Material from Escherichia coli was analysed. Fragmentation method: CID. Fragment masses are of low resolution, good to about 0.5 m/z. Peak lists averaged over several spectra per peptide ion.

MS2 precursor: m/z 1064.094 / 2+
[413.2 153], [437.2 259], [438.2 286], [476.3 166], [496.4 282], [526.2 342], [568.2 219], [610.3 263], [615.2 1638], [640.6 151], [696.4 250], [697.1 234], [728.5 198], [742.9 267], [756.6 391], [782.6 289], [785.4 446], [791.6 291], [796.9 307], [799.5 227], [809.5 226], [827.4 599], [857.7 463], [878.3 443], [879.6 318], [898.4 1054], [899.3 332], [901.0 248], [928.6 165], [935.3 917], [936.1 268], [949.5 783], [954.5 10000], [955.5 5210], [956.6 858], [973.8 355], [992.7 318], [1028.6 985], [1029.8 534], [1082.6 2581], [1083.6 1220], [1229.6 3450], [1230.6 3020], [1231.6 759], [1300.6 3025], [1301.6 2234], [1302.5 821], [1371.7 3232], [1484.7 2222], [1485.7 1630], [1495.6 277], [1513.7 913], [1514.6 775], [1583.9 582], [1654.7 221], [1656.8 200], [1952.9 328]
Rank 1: EEITAVLAAFKPQDQVVLR
Confidence in the match: 0.99
Lower-ranked matches: none close
Chemical formula: C96H159N25O29; Calculated mass: 2126.1736 Da; Share of listed intensity explained: 80%; Cleavages seen: 10 of 18
Annotation:
[413.2 153] "n/a", [437.2 259] "n/a", [438.2 286] "n/a", [476.3 166] "n/a", [496.4 282] "n/a", [526.2 342] "b5-H2O", [568.2 219] "n/a", [610.3 263] "n/a", [615.2 1638] "a6 or y10++", [640.6 151] "n/a", [696.4 250] "n/a", [697.1 234] "n/a", [728.5 198] "n/a", [742.9 267] "y13++", [756.6 391] "n/a", [782.6 289] "n/a", [785.4 446] "n/a", [791.6 291] "n/a", [796.9 307] "n/a", [799.5 227] "a8", [809.5 226] "b8-H2O", [827.4 599] "b8", [857.7 463] "n/a", [878.3 443] "n/a", [879.6 318] "n/a", [898.4 1054] "b9", [899.3 332] "b9 iso1", [901.0 248] "n/a", [928.6 165] "n/a", [935.3 917] "y17++", [936.1 268] "n/a", [949.5 783] "n/a", [954.5 10000] "y8", [955.5 5210] "y8 iso1", [956.6 858] "n/a", [973.8 355] "n/a", [992.7 318] "n/a", [1028.6 985] "n/a", [1029.8 534] "n/a", [1082.6 2581] "y9", [1083.6 1220] "y9 iso1", [1229.6 3450] "y10", [1230.6 3020] "y10 iso1", [1231.6 759] "n/a", [1300.6 3025] "y11", [1301.6 2234] "y11 iso1", [1302.5 821] "n/a", [1371.7 3232] "y12", [1484.7 2222] "y13", [1485.7 1630] "y13 iso1", [1495.6 277] "b14-H2O", [1513.7 913] "b14", [1514.6 775] "b14 iso1", [1583.9 582] "y14", [1654.7 221] "n/a", [1656.8 200] "n/a", [1952.9 328] "b18"